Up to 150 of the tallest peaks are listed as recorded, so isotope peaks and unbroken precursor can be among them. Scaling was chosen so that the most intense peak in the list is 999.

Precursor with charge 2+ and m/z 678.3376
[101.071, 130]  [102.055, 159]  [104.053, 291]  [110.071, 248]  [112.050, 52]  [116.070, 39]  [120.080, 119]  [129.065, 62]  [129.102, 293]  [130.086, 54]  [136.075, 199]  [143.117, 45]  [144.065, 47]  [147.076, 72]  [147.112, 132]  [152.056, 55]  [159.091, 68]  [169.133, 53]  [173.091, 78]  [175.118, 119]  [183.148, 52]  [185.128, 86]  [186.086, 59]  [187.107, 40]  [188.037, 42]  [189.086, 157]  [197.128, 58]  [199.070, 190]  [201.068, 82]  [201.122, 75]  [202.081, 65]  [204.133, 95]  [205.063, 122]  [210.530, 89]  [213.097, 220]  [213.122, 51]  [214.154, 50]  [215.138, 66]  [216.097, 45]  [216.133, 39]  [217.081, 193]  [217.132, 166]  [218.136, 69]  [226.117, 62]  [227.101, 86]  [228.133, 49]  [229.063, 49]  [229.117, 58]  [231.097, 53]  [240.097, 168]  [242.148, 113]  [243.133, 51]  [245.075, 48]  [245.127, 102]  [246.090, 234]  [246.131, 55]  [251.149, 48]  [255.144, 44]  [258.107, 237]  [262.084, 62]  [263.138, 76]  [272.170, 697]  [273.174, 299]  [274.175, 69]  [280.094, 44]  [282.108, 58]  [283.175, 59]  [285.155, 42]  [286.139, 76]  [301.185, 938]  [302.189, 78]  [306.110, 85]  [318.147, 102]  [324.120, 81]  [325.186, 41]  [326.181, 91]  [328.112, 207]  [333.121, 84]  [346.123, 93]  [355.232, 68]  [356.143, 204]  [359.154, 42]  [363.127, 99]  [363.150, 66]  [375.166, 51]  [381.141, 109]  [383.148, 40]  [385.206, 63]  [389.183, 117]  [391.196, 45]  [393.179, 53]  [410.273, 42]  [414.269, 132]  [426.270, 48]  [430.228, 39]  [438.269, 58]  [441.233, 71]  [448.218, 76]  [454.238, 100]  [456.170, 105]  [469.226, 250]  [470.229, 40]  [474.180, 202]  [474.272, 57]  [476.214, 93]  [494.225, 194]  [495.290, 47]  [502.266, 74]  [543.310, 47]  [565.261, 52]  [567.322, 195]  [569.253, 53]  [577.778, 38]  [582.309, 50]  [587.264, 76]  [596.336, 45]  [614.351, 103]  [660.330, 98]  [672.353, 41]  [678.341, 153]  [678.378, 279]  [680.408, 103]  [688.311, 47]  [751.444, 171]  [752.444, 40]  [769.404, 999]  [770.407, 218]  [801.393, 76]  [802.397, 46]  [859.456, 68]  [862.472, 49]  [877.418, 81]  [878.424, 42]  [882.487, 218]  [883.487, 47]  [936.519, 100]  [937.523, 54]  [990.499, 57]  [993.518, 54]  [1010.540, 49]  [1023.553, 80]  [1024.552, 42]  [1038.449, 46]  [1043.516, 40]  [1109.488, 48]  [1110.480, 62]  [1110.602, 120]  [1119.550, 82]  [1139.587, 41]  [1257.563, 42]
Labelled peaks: immonium Q = 101.071; immonium E = 102.055; y1-H2O+ = 129.102; y1-NH3+ = 130.086; y1+ = 147.112; y2-NH3+ = 187.107; a2+ = 189.086; b2-H2O+ = 199.070; y2+ = 204.133; b2+ = 217.081; y3-H2O+ = 283.175; y3+ = 301.185; y3+ isotope = 302.189; b3-H2O+ = 328.112; b3+ = 346.123; internal PEE = 356.143; internal TEQ = 359.154; y7++ = 385.206; y4+ = 414.269; b4-H2O+ = 456.170; internal IPEE = 469.226; internal IPEE isotope = 470.229; b4+ = 474.180; y5+ = 543.310; b5-H2O+ = 569.253; b5+ = 587.264; y6+ = 672.353; y7+ = 769.404; y7+ isotope = 770.407; y8+ = 882.487; y8+ isotope = 883.487; y9-NH3+ = 993.518; y9+ = 1010.540; b9-NH3+ = 1038.449; y10+ = 1139.587
Plausible peptides:
  DTEQIPEELPGK [99%]
Mods: none; Elemental formula: C58H94N14O23; Precursor error: -0.7 ppm; Matched intensity: 36%; Bonds covered: 10 of 11; Source protein: methylmalonyl-CoA mutase (LOC116299207, A0A6P8I564); Neutral mass: 1354.661 Da

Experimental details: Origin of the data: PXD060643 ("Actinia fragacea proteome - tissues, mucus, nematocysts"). The sample derives from Actinia fragacea. Conditions of this sample: extract: SDT buffer protein extract, trypsin digest. Cleavage enzyme: trypsin. Mass spectrometer Q Exactive HF, fragmentation HCD.